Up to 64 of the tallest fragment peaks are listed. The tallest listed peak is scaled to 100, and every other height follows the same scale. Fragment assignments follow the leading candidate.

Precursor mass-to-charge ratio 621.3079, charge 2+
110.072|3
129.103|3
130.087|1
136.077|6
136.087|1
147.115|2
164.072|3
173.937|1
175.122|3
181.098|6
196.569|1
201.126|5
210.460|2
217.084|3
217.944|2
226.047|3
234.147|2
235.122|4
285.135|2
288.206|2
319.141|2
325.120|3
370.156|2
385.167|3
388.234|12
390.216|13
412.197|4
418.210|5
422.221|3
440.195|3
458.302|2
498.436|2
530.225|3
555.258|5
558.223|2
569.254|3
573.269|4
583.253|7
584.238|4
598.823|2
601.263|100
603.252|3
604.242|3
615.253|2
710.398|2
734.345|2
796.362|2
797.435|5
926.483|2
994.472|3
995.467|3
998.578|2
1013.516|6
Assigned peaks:
175.122 → y1
288.206 → y2
710.398 → y6
797.435 → y7
926.483 → y8
1013.516 → y9
390.216 → y7-H2O++
201.126 → a2
110.072 → Imm-H
Putative peptide: EVSESADVHLR - almost certain
Molecular formula: C51H84N16O20
Calculated mass: 1240.6048 Da
Mass error: -2.8 ppm
Explained intensity: 15%
Backbone bonds with an ion: 6 of 10
From protein: AMP deaminase (AMPdeam, D0IQK3)
Position in protein: 202-212
Organism: Drosophila melanogaster
Observed mass: 1240.601 Da
Order taken from the database: E1-V2, A6-H9

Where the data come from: The sample analysed here came from Drosophila melanogaster. Recorded for this sample: strain: Schneider 2 (S2) cells; material: cultured cells; medium: Sf-900II serum-free medium. Enzyme: trypsin.